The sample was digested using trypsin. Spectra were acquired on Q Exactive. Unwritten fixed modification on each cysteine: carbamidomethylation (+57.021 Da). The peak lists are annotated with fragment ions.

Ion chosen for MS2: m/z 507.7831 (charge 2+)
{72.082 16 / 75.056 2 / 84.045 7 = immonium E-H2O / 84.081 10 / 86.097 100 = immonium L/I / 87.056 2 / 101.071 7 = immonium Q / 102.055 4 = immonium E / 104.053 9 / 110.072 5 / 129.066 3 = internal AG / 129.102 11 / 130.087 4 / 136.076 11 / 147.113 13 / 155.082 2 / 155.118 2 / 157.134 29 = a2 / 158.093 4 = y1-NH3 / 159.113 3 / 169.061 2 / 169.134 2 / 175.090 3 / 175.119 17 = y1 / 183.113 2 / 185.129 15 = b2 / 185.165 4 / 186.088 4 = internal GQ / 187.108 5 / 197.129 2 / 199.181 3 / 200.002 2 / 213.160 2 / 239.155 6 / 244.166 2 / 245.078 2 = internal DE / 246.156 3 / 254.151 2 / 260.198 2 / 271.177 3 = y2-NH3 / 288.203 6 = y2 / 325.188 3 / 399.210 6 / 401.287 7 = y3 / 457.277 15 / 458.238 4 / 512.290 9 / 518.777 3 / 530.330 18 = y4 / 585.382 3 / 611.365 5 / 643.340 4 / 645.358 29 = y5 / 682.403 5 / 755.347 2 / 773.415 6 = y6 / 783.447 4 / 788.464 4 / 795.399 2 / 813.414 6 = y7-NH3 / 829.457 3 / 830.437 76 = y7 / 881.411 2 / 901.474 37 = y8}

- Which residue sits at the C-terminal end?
  Arginine, R.

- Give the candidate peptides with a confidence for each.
  * LAGQDEIIR [confident]
Probable second peptide in the scan: MAQNAGYTAVISHR (3+, m/z 506.92): y3 = 399.210, y5 = 611.365, y6 = 682.403, y7 = 783.447